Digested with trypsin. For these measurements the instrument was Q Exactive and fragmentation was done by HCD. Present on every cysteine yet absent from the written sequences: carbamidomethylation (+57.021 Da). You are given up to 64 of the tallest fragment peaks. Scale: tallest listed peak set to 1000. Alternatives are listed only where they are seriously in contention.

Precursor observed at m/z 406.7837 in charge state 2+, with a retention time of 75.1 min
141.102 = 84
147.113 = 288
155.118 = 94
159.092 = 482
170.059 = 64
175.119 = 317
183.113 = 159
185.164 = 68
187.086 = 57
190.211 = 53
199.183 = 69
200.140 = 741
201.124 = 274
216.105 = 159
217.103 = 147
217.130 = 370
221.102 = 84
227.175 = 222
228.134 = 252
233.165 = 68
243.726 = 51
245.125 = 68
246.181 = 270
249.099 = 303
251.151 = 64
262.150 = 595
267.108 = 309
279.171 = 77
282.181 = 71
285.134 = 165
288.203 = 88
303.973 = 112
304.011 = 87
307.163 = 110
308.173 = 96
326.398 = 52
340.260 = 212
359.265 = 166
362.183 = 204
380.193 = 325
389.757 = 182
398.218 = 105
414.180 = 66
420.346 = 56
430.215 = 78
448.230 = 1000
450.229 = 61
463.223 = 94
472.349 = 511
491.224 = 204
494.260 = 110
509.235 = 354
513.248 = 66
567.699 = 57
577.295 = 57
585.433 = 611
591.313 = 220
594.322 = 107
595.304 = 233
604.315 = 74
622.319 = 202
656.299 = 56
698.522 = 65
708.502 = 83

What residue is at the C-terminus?
The residue is lysine (K).

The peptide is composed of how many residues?
Residues: 7.

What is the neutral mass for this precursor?
811.553 Da, from (m/z − 1.00728) × 2.

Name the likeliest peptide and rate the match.
NLILLVK
Confidence: 99%

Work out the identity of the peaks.
mz,ion
147.113,y(1)
200.140,a(2)
228.134,b(2)
246.181,y(2)
340.260,internal LIL
359.265,y(3)
472.349,y(4)
585.433,y(5)
698.522,y(6)
Looks chimeric with: EHLELFWSR (3+), giving y(1) 175.119, y(2) 262.150, b(2) 267.108, b(3) 380.193, y(3) 448.230, b(4) 509.235, b(5) 622.319